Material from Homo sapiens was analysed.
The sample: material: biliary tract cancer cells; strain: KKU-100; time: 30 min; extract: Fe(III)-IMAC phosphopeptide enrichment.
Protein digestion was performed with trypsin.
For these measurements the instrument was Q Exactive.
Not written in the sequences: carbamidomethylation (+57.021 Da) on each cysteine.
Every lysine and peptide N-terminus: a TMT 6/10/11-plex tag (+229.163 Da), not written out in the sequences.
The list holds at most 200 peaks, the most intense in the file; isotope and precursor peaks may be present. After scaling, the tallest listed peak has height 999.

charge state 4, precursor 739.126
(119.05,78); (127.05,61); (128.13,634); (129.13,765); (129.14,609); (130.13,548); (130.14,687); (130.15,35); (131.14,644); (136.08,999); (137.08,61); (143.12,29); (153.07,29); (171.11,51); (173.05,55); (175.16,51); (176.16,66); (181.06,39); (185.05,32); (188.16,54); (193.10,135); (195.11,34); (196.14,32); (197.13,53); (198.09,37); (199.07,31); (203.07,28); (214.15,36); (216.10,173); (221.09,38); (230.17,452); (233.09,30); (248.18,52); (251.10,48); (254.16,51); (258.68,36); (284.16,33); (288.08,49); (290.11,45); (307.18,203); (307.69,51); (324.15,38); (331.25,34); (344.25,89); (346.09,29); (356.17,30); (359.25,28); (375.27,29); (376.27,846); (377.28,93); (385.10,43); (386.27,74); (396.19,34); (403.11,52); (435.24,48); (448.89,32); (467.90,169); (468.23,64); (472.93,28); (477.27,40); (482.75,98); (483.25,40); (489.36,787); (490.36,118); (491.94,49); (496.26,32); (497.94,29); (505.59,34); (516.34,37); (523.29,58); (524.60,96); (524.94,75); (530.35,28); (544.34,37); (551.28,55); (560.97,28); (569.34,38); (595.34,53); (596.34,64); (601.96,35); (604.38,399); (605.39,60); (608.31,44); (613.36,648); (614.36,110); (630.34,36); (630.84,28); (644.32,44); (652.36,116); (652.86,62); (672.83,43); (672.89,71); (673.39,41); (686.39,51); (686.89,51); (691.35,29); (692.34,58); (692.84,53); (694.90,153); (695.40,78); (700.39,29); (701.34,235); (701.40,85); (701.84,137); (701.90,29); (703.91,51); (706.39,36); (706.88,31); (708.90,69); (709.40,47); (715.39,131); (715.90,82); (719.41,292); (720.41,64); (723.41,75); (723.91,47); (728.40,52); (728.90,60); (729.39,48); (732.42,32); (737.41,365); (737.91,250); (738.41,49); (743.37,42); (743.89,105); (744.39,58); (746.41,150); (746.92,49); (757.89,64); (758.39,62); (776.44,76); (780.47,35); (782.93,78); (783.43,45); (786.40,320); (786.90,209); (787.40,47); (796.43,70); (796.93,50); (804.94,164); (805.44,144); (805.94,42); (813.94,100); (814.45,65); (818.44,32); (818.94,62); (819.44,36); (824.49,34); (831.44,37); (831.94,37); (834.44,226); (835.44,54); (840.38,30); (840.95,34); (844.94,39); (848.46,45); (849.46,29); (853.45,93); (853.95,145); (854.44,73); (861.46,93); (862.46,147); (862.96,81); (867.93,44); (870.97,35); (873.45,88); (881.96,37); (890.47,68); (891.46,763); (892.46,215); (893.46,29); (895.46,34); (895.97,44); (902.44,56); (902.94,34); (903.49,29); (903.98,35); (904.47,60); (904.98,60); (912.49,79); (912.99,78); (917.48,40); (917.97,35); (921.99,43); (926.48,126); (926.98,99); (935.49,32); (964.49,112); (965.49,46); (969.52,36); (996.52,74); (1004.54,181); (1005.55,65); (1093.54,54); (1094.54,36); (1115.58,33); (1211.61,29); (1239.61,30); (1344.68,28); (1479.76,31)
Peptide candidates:
- RGTS(ph)PRPPEGGLGYSQLGDDDLK (very high, 99%)
Mods: phosphorylation on S4 | Calculated mass: 2952.4748 Da | Explained intensity: 73% | Bonds covered: 17 of 22 | Observed mass: 2952.475 Da | Residues whose order the peaks leave open: G2-T3, P5-R6, P7-E9, S15-Q16
Fragment assignments:
mz,ion
128.13,tag reporter
129.13,tag reporter
129.14,tag reporter
130.13,tag reporter
130.14,tag reporter
130.15,tag reporter
131.14,tag reporter
136.08,immonium Y
137.08,immonium Y iso1
143.12,int GL-CO
171.11,int GL
173.05,int GD
193.10,int GY-CO
195.11,int PP
198.09,int SQ-H2O
216.10,int SQ
221.09,int GY
230.17,cleaved tag
233.09,int YS-H2O
251.10,int YS
254.16,int PR
288.08,int GDD
307.18,b4-H3PO4++
307.69,b4-H3PO4++ iso1
324.15,int PPE
346.09,int DDD
356.17,b4++
359.25,y1-NH3+
376.27,y1+
377.28,y1+ iso1
386.27,b1+
396.19,b5-NH3++
403.11,int GDDD
448.89,b10+++
467.90,b11+++
468.23,b11+++ iso1
482.75,b6++
483.25,b6++ iso1
489.36,y2+
490.36,y2+ iso1
505.59,b12+++
516.34,a3+
524.60,b13+++
524.94,b13+++ iso1
544.34,b3+
551.28,int PPEGGL
604.38,y3+
605.39,y3+ iso1
613.36,b4-H3PO4+
614.36,b4-H3PO4+ iso1
644.32,b9++
652.36,b11-H3PO4++
652.86,b11-H3PO4++ iso1
672.83,b10++
692.34,b11-H2O++
692.84,b11-H2O++ iso1
701.34,b11++
701.40,y4-H2O+
701.84,b11++ iso1
708.90,b12-H3PO4++
709.40,b12-H3PO4++ iso1
719.41,y4+
720.41,y4+ iso1
737.41,b13-H3PO4++
737.91,b13-H3PO4++ iso1
738.41,b13-H3PO4++ iso2
757.89,b12++
758.39,b12++ iso1
786.40,b13++
786.90,b13++ iso1
787.40,b13++ iso2
818.94,b14-H3PO4++
819.44,b14-H3PO4++ iso1
834.44,y5+
835.44,y5+ iso1
862.46,b15-H3PO4++
862.96,b15-H3PO4++ iso1
867.93,b14++
873.45,y6-H2O+
891.46,y6+
892.46,y6+ iso1
893.46,y6+ iso2
902.44,b15-H2O++
902.94,b15-H2O++ iso1
926.48,b16-H3PO4++
926.98,b16-H3PO4++ iso1
964.49,b6+
965.49,b6+ iso1
1004.54,y7+
1005.55,y7+ iso1
1115.58,y8-NH3+